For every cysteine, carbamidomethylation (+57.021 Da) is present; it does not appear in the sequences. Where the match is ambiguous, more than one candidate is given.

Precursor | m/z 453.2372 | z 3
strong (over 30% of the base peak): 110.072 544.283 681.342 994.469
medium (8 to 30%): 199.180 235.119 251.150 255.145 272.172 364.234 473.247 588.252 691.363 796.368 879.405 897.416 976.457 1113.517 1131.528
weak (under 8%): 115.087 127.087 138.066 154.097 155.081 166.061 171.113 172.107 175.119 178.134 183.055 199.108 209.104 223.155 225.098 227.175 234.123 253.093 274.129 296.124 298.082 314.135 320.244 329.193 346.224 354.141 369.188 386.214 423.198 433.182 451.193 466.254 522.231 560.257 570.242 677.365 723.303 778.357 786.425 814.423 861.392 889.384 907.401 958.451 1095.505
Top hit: LLHPTDHASNPR
Match confidence: high
Modifications: none
Elemental formula: C58H92N20O18
Calculated monoisotopic mass: 1356.6898 Da
Precursor error: -0.1 ppm
Share of listed intensity explained: 83%
Backbone bonds with an ion: 10 of 11
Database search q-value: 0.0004
Neutral mass: 1356.690 Da
Assignments: y1 (175.119), y2 (272.172), y3 (386.214), y4 (473.247), y5 (544.283), y6 (681.342), y7 (796.368), y8 (897.416), y9 (994.469), y10 (1131.528), b2 (227.175), b3 (364.234), b6 (677.365), b7 (814.423), y2-NH3 (255.145), y3-NH3 (369.188), y7-H2O (778.357), y8-H2O (879.405), y9-H2O (976.457), y10-H2O (1113.517), b3-H2O (346.224), a2 (199.180), a7 (786.425), internal-PT-CO (171.113), internal-PT (199.108), internal-HA (209.104), internal-LH-CO (223.155), internal-DH-CO (225.098), internal-HP (235.119), internal-LH (251.150), internal-DH (253.093), internal-PTD-H2O (296.124), internal-PTD (314.135), internal-TDH (354.141), internal-HPTD (451.193), internal-PTDHA (522.231), immonium H (110.072)

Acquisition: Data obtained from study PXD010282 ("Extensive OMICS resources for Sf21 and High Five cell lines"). The study's record names Spodoptera frugiperda and Trichoplusia ni. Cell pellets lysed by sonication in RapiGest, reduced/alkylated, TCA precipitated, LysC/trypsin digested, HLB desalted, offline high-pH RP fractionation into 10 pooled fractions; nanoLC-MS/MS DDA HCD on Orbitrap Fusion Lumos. The sample: strain: Sf21; material: cells; extract: tryptic peptides, high pH reversed-phase prefractionated; method: MaxQuant Andromeda peak list, HCD FTMS. Protease for the digest: trypsin. Charge deconvolution was applied to those fragments whose charge was readable.